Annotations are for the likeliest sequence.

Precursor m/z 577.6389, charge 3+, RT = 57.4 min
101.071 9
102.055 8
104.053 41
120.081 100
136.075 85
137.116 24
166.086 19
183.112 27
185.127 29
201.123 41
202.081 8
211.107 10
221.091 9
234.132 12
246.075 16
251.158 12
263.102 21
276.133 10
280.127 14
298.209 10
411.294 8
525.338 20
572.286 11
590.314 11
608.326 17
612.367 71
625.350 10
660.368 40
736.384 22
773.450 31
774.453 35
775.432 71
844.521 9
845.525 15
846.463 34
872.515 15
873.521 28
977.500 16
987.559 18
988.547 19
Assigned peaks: 185.127 is y1, 298.209 is y2, 411.294 is y3, 525.338 is y4, 612.367 is y5, 775.432 is y6, 846.463 is y7, 977.500 is y8, 211.107 is b2-18, 608.326 is b5-18, 736.384 is b6-18, 102.055 is a1, 201.123 is a2, 202.081 is internal-SN, 251.158 is internal-NK[Label:13C(6)15N(2)], 276.133 is internal-FQ, 101.071 is imm. Q, 104.053 is imm. M, 120.081 is imm. F, 136.075 is imm. Y
Candidates, best first:
  EVNK[Label:13C(6)15N(2)]FQMAYSNLLR[Label:13C(6)15N(4)] | 99%
PTMs: a heavy SILAC label on K4 and a heavy SILAC label on R14; Formula: C64[13C]12H121N15[15N]6O22S; Precursor mass error: +0.5 ppm; Share of listed intensity explained: 62%; Cleavages seen: 8 of 13; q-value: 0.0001; Precursor neutral mass: 1729.895 Da

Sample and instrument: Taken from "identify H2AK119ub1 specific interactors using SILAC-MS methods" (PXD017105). Sample source (organism): Homo sapiens. The study seeks nuclear proteins that bind specifically to nucleosomes carrying H2A lysine 119 monoubiquitination. Immobilised unmodified H2A or H2AK119ub1 mononucleosomes were incubated with SILAC light or heavy 293T nuclear extracts, and the pull-downs were combined and analysed in forward and label-swapped reverse experiments, each in duplicate. Sample details: strain: HEK293T; material: nuclear extract pull-down; extract: mononucleosome pull-down, in-gel digest; bait: H2AK119ub1 mononucleosome and unmodified H2A mononucleosome mixed. Proteins were digested with trypsin. Instrument: Q Exactive (fragmentation by HCD).